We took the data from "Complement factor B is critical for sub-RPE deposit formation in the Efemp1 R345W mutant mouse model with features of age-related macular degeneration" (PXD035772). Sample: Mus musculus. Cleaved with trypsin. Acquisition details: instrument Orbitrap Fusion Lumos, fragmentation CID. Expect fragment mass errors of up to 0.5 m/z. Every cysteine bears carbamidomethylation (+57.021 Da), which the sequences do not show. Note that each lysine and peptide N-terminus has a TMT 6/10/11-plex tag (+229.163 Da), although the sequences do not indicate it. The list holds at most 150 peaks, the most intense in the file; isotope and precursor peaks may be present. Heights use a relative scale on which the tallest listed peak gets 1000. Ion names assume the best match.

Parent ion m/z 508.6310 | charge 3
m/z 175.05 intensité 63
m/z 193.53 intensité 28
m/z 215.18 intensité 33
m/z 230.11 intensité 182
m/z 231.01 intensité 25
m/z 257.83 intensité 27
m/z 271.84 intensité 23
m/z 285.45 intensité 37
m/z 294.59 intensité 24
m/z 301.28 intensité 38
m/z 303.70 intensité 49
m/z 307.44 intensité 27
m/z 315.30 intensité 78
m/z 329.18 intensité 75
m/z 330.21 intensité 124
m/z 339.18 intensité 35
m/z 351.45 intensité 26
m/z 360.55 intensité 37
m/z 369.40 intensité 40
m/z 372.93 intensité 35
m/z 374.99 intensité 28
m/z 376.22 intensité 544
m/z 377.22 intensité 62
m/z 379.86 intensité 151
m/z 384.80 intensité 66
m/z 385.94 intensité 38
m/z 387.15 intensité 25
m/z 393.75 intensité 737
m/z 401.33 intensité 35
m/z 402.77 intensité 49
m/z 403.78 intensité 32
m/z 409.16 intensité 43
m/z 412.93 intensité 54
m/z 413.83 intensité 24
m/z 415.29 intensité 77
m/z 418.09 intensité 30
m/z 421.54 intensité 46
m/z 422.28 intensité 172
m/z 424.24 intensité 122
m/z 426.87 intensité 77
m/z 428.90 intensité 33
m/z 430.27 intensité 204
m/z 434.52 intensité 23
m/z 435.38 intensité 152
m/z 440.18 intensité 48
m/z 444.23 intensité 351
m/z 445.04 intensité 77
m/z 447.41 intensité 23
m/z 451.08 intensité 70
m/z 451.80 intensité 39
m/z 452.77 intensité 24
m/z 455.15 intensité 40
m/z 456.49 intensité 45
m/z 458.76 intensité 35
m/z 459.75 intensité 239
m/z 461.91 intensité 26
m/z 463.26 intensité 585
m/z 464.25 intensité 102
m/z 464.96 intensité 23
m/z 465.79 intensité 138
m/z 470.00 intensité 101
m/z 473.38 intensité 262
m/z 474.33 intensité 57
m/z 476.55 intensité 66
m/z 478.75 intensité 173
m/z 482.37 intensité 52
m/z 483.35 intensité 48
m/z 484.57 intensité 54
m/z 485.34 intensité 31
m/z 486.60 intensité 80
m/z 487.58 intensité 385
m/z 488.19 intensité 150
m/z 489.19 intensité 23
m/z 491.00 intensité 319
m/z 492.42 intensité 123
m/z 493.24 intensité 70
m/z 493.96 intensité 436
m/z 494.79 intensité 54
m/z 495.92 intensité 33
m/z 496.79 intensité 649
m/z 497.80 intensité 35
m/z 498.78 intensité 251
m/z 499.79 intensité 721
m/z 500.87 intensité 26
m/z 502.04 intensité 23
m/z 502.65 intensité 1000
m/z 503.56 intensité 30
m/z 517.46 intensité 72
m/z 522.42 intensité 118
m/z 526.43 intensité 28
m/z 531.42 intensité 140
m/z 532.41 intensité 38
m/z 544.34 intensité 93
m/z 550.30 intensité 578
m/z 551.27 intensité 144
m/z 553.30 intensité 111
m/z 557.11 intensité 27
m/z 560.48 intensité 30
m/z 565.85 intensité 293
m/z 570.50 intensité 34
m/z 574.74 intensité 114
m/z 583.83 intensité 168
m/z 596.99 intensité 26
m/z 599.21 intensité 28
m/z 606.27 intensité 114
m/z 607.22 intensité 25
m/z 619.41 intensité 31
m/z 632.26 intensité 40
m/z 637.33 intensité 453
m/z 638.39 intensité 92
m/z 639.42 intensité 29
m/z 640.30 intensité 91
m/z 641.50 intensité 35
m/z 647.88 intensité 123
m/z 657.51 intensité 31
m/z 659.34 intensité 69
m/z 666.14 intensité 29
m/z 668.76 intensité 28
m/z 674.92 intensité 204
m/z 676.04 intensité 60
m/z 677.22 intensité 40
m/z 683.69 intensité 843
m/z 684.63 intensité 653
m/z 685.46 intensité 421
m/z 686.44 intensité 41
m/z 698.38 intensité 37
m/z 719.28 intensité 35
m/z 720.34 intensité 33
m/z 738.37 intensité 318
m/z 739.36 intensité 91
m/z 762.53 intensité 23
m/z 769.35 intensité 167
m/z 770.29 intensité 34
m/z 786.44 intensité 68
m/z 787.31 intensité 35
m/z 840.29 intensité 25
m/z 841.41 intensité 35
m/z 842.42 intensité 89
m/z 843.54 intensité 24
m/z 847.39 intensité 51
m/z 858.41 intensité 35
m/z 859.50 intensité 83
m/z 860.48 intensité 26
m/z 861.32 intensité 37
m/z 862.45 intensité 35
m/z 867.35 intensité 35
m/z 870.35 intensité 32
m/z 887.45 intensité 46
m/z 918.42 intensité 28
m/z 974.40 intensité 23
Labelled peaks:
| m/z | ion |
|---|---|
| 376.22 | y_1+ |
| 377.22 | y_1+ 13C |
| 393.75 | b_5++ |
| 435.38 | b_6-H2O++ |
| 444.23 | b_6++ |
| 463.26 | y_2+ |
| 464.25 | y_2+ 13C |
| 478.75 | b_7-H2O++ |
| 487.58 | b_7++ |
| 502.65 | prec-H2O+++ |
| 522.42 | b_8-H2O++ |
| 531.42 | b_8++ |
| 550.30 | y_3+ |
| 551.27 | y_3+ 13C |
| 553.30 | b_3-NH3+ |
| 565.85 | b_9-H2O++ |
| 574.74 | b_9++ |
| 637.33 | y_4+ |
| 638.39 | y_4+ 13C |
| 640.30 | b_4-NH3+ |
| 641.50 | b_4-NH3+ 13C |
| 738.37 | y_5+ |
| 739.36 | y_5+ 13C |
| 786.44 | b_5+ |
| 787.31 | b_5+ 13C |
| 887.45 | b_6+ |
Best candidate: RALSETSSSK, very strong
Modifications: only the fixed ones
Monoisotopic mass: 1522.8721 Da
Matched intensity: 38%
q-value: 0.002
Source protein: Potassium voltage-gated channel subfamily B member 1 (Kcnb1, Q03717)
Location: 493-502
Taxon: Mus musculus
Observed mass: 1522.871 Da